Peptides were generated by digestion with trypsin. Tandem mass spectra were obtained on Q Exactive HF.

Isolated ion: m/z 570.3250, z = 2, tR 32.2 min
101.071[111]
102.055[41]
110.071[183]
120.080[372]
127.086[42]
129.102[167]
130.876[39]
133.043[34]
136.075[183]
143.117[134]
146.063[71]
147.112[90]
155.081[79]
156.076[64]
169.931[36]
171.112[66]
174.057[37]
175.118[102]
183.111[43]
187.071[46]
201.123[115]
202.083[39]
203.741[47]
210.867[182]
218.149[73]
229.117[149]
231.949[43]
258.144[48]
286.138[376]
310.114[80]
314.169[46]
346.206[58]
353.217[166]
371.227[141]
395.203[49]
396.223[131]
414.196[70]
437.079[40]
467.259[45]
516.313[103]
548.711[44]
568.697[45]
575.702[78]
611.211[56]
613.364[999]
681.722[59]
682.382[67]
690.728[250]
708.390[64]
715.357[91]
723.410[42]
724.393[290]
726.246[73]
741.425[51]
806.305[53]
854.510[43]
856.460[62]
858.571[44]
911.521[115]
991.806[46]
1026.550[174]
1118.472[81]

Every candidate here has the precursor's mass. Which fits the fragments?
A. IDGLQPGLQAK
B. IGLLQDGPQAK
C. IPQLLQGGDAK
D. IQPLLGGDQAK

Chosen: A (IDGLQPGLQAK). Matched b and y ions stand at 11 for A, 6 for B, 3 for C and 4 for D.

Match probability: 0.99
Fragment ions: 101.071 -> immonium Q, 129.102 -> y1-H2O, 147.112 -> y1, 201.123 -> a2, 218.149 -> y2, 229.117 -> b2, 258.144 -> a3, 286.138 -> b3, 346.206 -> y3, 396.223 -> int. GLQP, 414.196 -> int. DGLQ, 467.259 -> int. PGLQA, 516.313 -> y5, 613.364 -> y6, 724.393 -> y7-NH3, 741.425 -> y7, 854.510 -> y8, 911.521 -> y9, 1026.550 -> y10